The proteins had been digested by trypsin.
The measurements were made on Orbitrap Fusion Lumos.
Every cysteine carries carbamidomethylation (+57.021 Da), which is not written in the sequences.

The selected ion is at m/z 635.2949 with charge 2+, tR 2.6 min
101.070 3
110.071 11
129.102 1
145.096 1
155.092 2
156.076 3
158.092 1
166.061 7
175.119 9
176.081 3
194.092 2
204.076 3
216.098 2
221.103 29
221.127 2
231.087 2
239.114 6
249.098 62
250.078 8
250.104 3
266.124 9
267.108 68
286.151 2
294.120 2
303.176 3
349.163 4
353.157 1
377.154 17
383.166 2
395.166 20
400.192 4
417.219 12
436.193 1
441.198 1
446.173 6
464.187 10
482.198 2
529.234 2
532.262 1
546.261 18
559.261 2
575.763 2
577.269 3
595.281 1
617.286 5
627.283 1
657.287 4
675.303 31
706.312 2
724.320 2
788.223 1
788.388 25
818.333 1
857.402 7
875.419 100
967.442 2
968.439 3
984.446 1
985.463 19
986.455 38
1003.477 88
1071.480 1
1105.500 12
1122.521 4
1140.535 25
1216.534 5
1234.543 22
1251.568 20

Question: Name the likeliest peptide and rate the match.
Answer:
- EHQSLEENQR | secure, 99%

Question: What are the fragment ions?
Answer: 875.42 y7, 1003.48 y8, 267.11 b2, 249.10 b2-H2O, 986.46 y8-NH3, 675.30 y5, 788.39 y6, 1140.54 y9, 395.17 b3, 985.46 y8-H2O, 546.26 y4, 377.15 b3-H2O, 417.22 y3, 110.07 H immonium, 464.19 b4-H2O, 266.12 int(HQ), 175.12 y1, 857.40 y7-H2O, 239.11 a2, 400.19 y3-NH3, 1122.52 y9-H2O, 657.29 y5-H2O, 303.18 y2, 577.27 b5-H2O, 101.07 Q immonium, 482.20 b4, 286.15 y2-NH3, 706.31 b6-H2O, 216.10 int(QS), 724.32 b6, 529.23 y4-NH3, 158.09 y1-NH3, 353.16 int(HQS), 595.28 b5

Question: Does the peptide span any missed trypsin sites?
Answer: Missed sites: 0.